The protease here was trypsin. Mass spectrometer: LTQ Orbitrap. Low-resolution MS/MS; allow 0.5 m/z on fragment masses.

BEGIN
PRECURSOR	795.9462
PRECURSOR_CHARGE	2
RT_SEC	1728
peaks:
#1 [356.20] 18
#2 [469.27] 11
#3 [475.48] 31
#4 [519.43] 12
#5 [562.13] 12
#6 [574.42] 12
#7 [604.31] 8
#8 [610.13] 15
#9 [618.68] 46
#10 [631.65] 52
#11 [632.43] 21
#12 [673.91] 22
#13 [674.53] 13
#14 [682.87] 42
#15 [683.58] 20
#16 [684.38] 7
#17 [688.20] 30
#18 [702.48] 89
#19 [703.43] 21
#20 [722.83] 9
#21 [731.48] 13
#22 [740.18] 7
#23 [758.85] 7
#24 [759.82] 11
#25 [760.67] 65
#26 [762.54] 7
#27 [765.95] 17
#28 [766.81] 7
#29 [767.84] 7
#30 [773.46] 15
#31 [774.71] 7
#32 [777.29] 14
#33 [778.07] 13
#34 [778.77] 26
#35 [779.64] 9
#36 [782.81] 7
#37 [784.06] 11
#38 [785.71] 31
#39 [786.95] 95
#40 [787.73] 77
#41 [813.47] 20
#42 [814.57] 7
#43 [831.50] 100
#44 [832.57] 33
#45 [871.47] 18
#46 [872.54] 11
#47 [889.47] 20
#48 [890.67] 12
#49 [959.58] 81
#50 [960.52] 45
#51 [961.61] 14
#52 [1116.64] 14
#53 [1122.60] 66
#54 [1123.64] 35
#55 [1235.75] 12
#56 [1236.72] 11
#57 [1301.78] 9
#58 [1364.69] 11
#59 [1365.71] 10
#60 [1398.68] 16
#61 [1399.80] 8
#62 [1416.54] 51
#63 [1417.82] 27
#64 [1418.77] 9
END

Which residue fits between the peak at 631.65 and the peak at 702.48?
A gap of 70.83 fits alanine (A), residue mass 71.04.

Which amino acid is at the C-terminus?
Arginine, R.

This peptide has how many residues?
The peptide has 14 residues.

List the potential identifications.
1) LIELYKEAGVGKDR - secure, 99%

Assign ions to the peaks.
356.20 b3, 469.27 b4, 475.48 y4, 562.13 y10²⁺, 574.42 y5, 604.31 a5, 618.68 y11²⁺, 631.65 y6, 682.87 y12²⁺, 702.48 y7, 703.43 y7 iso1, 760.67 b6, 786.95 prec-H2O²⁺, 813.47 y8-H2O, 831.50 y8, 832.57 y8 iso1, 871.47 b7-H2O, 889.47 b7, 959.58 y9, 1116.64 b10, 1122.60 y10, 1123.64 y10 iso1, 1235.75 y11, 1236.72 y11 iso1, 1301.78 b12, 1364.69 y12, 1365.71 y12 iso1, 1398.68 b13-H2O

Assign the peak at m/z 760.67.
m/z 760.67 corresponds to b6, i.e. the first 6 residues (LIELYK), charge 1+.